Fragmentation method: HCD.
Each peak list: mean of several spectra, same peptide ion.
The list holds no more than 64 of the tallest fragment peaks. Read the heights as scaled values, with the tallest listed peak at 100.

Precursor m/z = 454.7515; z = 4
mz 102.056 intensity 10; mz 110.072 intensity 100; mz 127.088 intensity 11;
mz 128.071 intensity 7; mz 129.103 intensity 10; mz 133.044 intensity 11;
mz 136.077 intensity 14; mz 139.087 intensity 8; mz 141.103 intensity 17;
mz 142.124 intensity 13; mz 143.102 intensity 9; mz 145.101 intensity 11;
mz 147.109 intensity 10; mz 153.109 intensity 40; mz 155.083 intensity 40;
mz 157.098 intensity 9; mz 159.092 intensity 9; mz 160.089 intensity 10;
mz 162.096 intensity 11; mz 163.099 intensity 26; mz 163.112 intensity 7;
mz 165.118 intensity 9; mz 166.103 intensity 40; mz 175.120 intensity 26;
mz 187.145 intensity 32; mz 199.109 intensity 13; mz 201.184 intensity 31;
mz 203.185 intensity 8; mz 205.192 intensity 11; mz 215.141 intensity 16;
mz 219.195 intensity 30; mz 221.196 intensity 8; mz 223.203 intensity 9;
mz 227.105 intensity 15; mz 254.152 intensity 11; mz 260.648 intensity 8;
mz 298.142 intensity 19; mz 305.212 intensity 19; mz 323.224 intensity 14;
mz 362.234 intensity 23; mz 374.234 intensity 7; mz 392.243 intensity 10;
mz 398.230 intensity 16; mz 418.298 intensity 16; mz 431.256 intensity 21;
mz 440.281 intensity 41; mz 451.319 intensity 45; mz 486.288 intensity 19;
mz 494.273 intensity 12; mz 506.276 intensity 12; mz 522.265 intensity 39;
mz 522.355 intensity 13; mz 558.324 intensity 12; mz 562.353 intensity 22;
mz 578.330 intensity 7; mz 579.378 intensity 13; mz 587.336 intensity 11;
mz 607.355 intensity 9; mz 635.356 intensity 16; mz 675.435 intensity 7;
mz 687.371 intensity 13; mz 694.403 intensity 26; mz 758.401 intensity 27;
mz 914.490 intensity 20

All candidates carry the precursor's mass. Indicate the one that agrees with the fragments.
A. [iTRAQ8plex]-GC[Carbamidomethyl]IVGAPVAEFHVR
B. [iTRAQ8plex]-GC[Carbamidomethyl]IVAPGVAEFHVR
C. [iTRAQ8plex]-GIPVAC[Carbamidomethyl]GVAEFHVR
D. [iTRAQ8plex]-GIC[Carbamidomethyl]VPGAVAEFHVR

Option B: [iTRAQ8plex]-GC[Carbamidomethyl]IVAPGVAEFHVR. b and y ions matched: 7 for A, 9 for B, 6 for C and 6 for D.

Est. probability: 99%
Fragment annotation: 102.056 [imm(E)] | 110.072 [imm(H)] | 133.044 [imm(C(cam))] | 175.120 [y1] | 254.152 [internal PGV] | 305.212 [cleaved tag] | 362.234 [b1] | 494.273 [a2] | 506.276 [y9^2] | 522.265 [b2] | 558.324 [y4] | 607.355 [a3] | 635.356 [b3] | 687.371 [y5] | 758.401 [y6] | 914.490 [y8]